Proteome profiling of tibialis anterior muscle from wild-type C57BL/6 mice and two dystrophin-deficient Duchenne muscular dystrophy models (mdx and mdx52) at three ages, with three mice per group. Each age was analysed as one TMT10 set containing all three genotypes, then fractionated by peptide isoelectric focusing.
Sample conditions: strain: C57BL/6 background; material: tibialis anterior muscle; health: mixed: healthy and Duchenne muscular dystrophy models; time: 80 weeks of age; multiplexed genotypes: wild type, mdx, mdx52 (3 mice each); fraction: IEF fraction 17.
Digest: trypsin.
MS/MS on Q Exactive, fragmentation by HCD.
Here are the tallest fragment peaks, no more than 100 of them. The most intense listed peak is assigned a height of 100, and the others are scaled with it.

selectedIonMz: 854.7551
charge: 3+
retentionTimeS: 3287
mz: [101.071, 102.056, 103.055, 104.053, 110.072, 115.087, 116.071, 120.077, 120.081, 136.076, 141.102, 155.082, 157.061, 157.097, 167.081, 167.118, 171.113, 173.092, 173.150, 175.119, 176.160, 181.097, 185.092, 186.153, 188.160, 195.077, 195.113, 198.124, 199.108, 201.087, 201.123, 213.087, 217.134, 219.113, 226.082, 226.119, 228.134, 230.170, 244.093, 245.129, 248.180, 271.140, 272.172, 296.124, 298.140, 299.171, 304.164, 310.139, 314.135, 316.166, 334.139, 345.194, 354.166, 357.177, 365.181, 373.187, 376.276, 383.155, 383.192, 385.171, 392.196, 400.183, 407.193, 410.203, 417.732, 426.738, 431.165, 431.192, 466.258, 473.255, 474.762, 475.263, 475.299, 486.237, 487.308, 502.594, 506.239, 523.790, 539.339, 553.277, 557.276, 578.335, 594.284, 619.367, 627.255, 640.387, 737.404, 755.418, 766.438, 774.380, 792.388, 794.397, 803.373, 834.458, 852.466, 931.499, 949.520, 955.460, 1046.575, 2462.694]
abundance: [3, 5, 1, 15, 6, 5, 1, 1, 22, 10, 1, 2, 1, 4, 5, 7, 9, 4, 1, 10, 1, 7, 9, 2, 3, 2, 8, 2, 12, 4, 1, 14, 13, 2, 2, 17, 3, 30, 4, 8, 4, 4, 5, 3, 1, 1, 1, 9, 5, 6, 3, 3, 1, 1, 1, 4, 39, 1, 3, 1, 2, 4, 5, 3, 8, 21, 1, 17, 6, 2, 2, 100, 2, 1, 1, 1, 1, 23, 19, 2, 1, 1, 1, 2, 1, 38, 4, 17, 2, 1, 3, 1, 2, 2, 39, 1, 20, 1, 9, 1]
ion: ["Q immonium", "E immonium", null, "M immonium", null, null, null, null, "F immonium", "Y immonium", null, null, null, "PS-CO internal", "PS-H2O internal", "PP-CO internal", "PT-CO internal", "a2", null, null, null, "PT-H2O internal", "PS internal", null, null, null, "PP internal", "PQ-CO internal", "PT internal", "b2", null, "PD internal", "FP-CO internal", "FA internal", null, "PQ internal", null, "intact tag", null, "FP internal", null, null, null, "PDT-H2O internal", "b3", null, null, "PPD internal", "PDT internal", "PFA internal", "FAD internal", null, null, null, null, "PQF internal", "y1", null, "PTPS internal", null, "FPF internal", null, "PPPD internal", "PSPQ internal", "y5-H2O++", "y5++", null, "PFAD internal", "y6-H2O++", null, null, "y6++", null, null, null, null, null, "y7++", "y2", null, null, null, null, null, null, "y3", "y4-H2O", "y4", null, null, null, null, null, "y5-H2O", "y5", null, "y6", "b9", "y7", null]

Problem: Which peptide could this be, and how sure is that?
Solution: {"AEPTPSPQFPFADMPPPDTYK[+229.1629]": "99%"}

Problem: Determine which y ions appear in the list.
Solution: y1, y2, y3, y4, y5, y6 and y7.

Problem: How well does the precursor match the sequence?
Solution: The m/z should be 854.7523 in theory, so the error is +3.3 ppm.

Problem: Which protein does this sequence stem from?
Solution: Titin (Ttn, A2ASS6), residues 874 to 894.